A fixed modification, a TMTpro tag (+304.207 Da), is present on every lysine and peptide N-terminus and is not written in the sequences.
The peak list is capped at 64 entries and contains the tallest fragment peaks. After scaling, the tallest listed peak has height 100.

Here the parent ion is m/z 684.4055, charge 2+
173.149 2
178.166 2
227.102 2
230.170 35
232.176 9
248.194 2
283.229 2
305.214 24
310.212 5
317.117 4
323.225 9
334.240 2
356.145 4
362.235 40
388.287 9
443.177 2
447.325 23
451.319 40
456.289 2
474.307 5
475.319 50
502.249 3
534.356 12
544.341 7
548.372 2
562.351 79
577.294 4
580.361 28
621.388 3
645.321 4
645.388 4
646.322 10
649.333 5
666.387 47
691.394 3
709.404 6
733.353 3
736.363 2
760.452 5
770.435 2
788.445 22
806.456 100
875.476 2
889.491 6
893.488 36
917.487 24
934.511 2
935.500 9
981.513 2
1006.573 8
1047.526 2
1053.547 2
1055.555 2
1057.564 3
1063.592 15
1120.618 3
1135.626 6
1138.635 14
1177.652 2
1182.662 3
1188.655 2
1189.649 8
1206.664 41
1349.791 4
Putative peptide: GLSPEEK
Conf.: moderate
Precursor neutral mass: 1366.796 Da
Matched peaks: 806.456 = y4 | 562.351 = b3 | 475.319 = b2 | 362.235 = b1 | 451.319 = y1 | 893.488 = y5 | 580.361 = y2 | 917.487 = b6 | 305.214 = intact tag | 447.325 = a2 | 788.445 = b5 | 534.356 = a3 | 1006.573 = y6 | 544.341 = b3-H2O | 709.404 = y3 | 889.491 = a6 | 760.452 = a5 | 356.145 = PEE internal | 691.394 = y3-H2O | 334.240 = a1 | 875.476 = y5-H2O | 227.102 = PE internal | 443.177 = SPEE internal | 770.435 = b5-H2O

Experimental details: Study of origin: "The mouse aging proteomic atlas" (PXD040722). Sample origin: Mus musculus. Sample conditions: strain: C57BL/6J; genotype: wild type; mixed in run: ages 6, 15, 24 and 30 months. Proteolysis was carried out with trypsin. Spectra from Orbitrap Fusion Lumos.